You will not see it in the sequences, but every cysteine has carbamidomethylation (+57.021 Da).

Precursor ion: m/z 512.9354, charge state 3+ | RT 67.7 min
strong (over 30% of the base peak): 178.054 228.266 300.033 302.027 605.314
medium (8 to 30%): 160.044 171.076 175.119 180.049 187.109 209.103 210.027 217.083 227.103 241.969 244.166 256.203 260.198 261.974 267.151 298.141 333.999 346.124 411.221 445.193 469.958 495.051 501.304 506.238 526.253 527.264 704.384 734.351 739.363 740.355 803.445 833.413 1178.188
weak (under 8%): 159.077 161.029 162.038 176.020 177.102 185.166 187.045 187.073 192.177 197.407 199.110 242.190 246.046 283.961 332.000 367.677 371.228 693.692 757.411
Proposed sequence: AHPEAIDVVSEEIK
P(correct): 90%
Share of listed intensity explained: 20%
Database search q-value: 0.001
Protein match: Uncharacterized protein LOC112462764 (LOC112462764, A0A6J1QPX2)
Observed mass: 1535.784 Da
Stretches of unproven order: A1-H2, E4-A5, I6-D7, S10-E12, I13-K14
Explained peaks: 209.10 -> b(2), 260.20 -> y(2), 367.68 -> b(7)(2+), 371.23 -> y(3)-H2O, 411.22 -> y(11)(3+), 506.24 -> b(5), 605.31 -> y(5), 704.38 -> y(6), 734.35 -> b(7), 803.45 -> y(7), 833.41 -> b(8)

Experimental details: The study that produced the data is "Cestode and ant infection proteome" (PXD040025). The sample comes from Temnothorax nylanderi. Proteolysis: trypsin. Fragment spectra were generated by HCD and measured on Q Exactive HF.